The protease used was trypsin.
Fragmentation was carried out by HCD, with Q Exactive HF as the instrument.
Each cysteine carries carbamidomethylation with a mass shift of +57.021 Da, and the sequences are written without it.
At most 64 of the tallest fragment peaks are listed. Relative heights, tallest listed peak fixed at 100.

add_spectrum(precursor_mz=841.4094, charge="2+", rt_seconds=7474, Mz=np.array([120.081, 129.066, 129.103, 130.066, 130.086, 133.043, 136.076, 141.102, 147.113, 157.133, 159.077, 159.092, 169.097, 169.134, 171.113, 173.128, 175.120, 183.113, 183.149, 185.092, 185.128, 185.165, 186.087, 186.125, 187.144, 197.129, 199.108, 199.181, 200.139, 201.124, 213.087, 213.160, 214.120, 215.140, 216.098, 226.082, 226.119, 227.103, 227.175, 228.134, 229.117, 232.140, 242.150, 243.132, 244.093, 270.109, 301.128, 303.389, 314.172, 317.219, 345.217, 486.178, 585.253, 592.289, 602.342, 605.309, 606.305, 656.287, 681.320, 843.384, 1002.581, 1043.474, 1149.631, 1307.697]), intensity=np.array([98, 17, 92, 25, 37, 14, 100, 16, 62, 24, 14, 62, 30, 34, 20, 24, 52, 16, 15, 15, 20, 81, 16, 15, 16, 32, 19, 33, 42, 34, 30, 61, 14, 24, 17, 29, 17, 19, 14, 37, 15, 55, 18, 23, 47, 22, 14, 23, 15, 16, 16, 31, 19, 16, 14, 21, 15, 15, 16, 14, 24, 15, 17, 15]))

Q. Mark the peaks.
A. immonium F (120.081), immonium W (159.092), y1 (175.120), a2 (216.098), b2-H2O (226.082), y2 (232.140), AIG internal (242.150), b2 (244.093), y5 (602.342), y9 (1002.581), y10 (1149.631), y12 (1307.697)

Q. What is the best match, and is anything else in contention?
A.
1. ENMGTFSTVLWAIGR (90%)